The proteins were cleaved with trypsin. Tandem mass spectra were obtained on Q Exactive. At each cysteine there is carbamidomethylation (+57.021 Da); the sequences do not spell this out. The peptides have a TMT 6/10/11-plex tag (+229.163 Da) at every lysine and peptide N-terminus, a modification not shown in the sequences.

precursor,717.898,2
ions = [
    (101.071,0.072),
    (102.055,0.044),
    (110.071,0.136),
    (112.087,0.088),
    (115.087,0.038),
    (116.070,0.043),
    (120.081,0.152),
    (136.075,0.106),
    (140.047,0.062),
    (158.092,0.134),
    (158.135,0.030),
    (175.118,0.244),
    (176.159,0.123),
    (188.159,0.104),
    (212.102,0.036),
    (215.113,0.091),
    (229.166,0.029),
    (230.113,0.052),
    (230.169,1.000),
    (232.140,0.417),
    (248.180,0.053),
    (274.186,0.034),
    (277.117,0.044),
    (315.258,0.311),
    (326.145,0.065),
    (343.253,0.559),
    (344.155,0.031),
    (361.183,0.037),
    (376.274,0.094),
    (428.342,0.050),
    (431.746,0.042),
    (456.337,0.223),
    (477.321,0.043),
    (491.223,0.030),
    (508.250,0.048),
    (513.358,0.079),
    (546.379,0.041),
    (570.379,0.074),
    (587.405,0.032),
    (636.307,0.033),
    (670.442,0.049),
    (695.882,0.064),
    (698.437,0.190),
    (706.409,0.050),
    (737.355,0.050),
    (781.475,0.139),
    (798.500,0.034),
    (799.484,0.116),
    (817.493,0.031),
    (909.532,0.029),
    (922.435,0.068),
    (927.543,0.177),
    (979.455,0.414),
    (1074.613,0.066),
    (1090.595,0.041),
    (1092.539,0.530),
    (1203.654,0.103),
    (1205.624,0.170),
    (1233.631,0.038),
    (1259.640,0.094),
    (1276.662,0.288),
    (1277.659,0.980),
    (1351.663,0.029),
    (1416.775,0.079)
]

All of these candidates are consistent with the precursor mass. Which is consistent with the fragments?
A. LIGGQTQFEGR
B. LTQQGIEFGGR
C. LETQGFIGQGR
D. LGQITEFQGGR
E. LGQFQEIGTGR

Pick A, LIGGQTQFEGR. The b and y ions that match come to 18 for A, 5 for B, 5 for C, 5 for D and 5 for E.

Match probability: 0.99
Identified fragments: 101.071 -> Q immonium, 102.055 -> E immonium, 112.087 -> R-NH3 immonium, 120.081 -> F immonium, 158.092 -> y1-NH3, 175.118 -> y1, 212.102 -> internal QT-H2O, 215.113 -> y2-NH3, 230.113 -> internal QT, 230.169 -> cleaved tag, 232.140 -> y2, 277.117 -> internal FE, 315.258 -> a1, 343.253 -> b1, 344.155 -> y3-NH3, 361.183 -> y3, 428.342 -> a2, 456.337 -> b2, 491.223 -> y4-NH3, 508.250 -> y4, 513.358 -> b3, 570.379 -> b4, 636.307 -> y5, 670.442 -> a5, 698.437 -> b5, 737.355 -> y6, 781.475 -> b6-H2O, 799.484 -> b6, 909.532 -> b7-H2O, 922.435 -> y8, 927.543 -> b7, 979.455 -> y9, 1074.613 -> b8, 1092.539 -> y10, 1203.654 -> b9